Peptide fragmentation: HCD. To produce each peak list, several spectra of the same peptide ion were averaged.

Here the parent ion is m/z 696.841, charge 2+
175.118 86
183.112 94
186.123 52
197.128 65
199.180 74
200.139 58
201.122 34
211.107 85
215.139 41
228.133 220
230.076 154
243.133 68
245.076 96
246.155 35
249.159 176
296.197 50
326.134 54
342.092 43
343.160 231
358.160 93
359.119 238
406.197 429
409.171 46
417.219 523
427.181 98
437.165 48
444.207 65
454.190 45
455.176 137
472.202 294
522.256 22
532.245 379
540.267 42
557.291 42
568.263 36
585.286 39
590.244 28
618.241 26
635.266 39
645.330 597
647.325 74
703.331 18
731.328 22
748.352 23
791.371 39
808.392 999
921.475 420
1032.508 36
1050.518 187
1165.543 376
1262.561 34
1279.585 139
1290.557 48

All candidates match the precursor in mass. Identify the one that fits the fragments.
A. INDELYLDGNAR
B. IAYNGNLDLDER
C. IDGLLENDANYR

A (INDELYLDGNAR).

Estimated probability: 99%
Assignments:
ion	m/z
y1 +R	175.118
y2 +A	246.155
y4 +GN	417.219
y5 +D	532.245
y6 +L	645.330
y7 +Y	808.392
y8 +L	921.475
y9 +E	1050.518
y10 +D	1165.543
y11 +N	1279.585
b2 +IN	228.133
b3 +D	343.160
b4 +E	472.202
b5 +L	585.286
b6 +Y	748.352
y7-NH3	791.371
y9-H2O	1032.508
y11-NH3	1262.561
b2-NH3	211.107
b3-NH3	326.134
b4-H2O	454.190
b4-NH3	455.176
b5-NH3	568.263
b6-NH3	731.328
a2	200.139
a4	444.207
a5	557.291
internal EL-CO	215.139
internal ND	230.076
internal EL	243.133
internal DE	245.076
internal DEL	358.160
internal NDE	359.119
internal ELY	406.197